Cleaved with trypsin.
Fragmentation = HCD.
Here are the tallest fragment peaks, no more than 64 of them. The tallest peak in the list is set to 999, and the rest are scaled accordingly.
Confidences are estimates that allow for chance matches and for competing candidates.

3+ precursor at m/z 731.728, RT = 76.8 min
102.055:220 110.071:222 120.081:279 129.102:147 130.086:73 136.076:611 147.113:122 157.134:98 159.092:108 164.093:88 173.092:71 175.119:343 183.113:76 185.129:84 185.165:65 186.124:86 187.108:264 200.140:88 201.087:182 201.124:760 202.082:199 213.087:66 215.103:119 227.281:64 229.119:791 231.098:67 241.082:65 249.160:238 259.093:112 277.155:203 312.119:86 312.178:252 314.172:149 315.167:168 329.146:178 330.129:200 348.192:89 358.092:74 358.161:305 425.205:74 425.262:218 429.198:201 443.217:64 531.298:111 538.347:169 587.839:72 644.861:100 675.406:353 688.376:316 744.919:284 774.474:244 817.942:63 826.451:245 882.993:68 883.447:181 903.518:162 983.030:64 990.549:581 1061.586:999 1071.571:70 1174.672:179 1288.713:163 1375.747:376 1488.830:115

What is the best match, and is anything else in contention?
VEEALYLSNIASEVHLIHR, probability 99%

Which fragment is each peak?
102.055 -> E immonium, 110.071 -> H immonium, 136.076 -> Y immonium, 157.134 -> internal AL-CO, 173.092 -> internal EA-CO, 175.119 -> y1+, 185.129 -> internal AL, 201.087 -> internal EA, 201.124 -> a2+, 202.082 -> internal SN, 229.119 -> b2+, 231.098 -> internal EE-CO, 241.082 -> internal EE-H2O, 249.160 -> internal LY-CO, 259.093 -> internal EE, 277.155 -> internal LY, 312.119 -> internal EEA-H2O, 312.178 -> y2+, 314.172 -> internal EAL, 315.167 -> internal LSN, 330.129 -> internal EEA, 348.192 -> internal ALY, 358.161 -> b3+, 425.262 -> y3+, 429.198 -> b4+, 443.217 -> internal EEAL, 531.298 -> y9++, 538.347 -> y4+, 587.839 -> y10++, 644.861 -> y11++, 675.406 -> y5+, 688.376 -> y12++, 744.919 -> y13++, 774.474 -> y6+, 817.942 -> y14-NH3++, 826.451 -> y14++, 882.993 -> y15++, 903.518 -> y7+, 983.030 -> y17++, 990.549 -> y8+, 1061.586 -> y9+, 1174.672 -> y10+, 1288.713 -> y11+, 1375.747 -> y12+, 1488.830 -> y13+

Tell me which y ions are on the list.
y1, y2, y3, y4, y5, y6, y7, y8, y9, y10, y11, y12, y13, y14, y15 and y17.